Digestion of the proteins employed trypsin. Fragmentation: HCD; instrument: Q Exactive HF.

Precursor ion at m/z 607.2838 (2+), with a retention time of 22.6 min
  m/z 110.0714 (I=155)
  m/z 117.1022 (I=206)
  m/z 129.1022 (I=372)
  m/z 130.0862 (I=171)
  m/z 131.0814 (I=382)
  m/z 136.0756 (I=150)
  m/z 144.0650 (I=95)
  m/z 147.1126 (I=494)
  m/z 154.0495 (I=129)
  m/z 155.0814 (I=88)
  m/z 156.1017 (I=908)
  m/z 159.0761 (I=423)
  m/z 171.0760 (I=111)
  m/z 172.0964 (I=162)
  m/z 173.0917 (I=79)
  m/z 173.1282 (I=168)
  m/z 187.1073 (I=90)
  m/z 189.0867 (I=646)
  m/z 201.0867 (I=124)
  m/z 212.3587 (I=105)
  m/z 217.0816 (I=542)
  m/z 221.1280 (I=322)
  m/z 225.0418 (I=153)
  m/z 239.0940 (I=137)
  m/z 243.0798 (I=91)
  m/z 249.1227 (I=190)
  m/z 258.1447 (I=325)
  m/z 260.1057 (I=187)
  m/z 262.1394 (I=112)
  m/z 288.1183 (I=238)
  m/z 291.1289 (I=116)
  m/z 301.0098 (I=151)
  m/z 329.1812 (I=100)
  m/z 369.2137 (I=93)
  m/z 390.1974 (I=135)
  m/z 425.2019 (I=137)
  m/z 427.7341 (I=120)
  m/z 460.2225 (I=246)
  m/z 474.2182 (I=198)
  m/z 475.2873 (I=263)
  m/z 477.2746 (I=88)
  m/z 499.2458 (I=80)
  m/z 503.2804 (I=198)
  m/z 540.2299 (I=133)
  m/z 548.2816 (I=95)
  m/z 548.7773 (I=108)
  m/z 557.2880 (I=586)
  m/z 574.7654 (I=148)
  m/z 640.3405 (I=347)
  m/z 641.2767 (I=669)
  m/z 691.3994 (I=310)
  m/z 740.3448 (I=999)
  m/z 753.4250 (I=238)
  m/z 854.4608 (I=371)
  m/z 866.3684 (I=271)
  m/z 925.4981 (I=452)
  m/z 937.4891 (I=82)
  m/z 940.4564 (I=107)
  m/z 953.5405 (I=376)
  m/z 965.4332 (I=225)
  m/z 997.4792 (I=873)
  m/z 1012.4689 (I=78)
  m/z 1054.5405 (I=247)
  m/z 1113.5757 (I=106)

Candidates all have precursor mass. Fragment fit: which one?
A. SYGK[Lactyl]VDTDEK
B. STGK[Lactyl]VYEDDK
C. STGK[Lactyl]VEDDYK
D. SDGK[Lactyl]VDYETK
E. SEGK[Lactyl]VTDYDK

Final answer: E, SEGK[Lactyl]VTDYDK. Tally of matched b and y ions: 1 for A, 3 for B, 4 for C, 1 for D and 11 for E.

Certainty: 90%
Labelled peaks: 129.1022: y1-H2O, 130.0862: y1-NH3, 136.0756: immonium Y, 147.1126: y1, 189.0867: a2, 217.0816: b2, 262.1394: y2, 425.2019: y3, 474.2182: b4, 499.2458: y8^2, 540.2299: y4, 641.2767: y5, 740.3448: y6, 940.4564: y7, 997.4792: y8